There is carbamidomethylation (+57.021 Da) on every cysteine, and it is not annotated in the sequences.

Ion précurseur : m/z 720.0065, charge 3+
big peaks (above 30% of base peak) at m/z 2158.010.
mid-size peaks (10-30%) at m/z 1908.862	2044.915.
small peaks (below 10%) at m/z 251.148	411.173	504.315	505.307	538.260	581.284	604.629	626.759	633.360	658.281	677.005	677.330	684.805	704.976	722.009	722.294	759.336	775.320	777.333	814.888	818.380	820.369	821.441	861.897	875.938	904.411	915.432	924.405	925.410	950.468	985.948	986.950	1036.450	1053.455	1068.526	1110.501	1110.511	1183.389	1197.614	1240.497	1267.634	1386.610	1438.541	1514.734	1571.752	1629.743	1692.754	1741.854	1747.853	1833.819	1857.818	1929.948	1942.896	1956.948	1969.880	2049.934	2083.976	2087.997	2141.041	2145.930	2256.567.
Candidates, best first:
1. LHCLGRPLSYWMTGCHLG	very likely
Modifications: only the fixed ones | Bond coverage: 8 of 17 | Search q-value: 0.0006 | Protein: Lysozyme-like protein 6 (Lyzl6, Q9DA11) | Position in protein: 131-148 | Protein's organism: Mus musculus | Neutral mass: 2156.998 Da | Stretches of unproven order: L4-G5, R6-Y10, T13-H16, L17-G18
Peak annotations: 251.148 [b2] | 411.173 [b3] | 581.284 [b5] | 775.320 [y7] | 1197.614 [b10] | 1514.734 [b12] | 1747.853 [y15] | 1969.880 [b16] | 2044.915 [y17] | 2158.010 [parent]

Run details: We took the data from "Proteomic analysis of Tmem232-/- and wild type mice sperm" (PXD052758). Species of origin: Mus musculus. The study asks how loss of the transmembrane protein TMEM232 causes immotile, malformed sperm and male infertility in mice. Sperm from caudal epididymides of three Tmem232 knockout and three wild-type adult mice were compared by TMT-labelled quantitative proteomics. Sample details: material: sperm from caudal epididymis; time: 8 weeks old; multiplexed genotypes: Tmem232 knockout and wild type. The peptides come from proteins digested with trypsin. Instrument for these spectra: timsTOF Pro. Peaks come from MaxQuant's processed lists, in which most multiply charged fragments are given as 1+.